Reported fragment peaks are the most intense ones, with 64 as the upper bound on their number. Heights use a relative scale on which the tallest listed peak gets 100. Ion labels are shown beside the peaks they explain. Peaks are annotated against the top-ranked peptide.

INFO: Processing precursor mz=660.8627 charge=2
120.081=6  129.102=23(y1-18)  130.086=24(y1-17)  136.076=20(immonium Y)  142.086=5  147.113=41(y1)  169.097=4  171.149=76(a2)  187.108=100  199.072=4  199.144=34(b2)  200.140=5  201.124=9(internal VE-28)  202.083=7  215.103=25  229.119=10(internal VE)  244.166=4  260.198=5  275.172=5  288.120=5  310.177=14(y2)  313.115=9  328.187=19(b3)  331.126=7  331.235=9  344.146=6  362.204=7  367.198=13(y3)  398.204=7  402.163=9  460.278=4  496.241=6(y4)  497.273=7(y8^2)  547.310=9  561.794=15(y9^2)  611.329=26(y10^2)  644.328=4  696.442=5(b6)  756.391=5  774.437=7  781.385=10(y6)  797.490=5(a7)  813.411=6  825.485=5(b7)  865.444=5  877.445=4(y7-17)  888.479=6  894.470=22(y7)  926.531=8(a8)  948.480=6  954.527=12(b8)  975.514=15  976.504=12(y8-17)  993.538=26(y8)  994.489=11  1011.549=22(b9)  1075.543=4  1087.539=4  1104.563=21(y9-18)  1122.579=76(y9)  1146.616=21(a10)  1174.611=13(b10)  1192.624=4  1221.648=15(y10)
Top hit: VVEVLREEGYK [confident]
Modifications: none
Matched intensity: 66%
Taxon: Fusobacterium nucleatum
Measured neutral mass: 1319.711 Da
Order not fixed by the main ion series: none
Apparently also in the isolation window: DVESNINSEAIK [z=2] - b2 (215.103), y2 (260.198), y3 (331.235), b3 (344.146), y4 (460.278), y5 (547.310), y7 (774.437), y8 (888.479), y9 (975.514)

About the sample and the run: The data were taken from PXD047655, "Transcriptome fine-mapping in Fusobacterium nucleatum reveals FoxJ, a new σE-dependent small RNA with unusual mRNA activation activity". Sample: Fusobacterium nucleatum subsp. nucleatum ATCC 23726. Sample details: strain: ATCC 23726; material: cells; genome: NZ_CP028109.1. The proteins were cleaved with trypsin. Peptides were fragmented with HCD and the spectra were recorded on Orbitrap Fusion.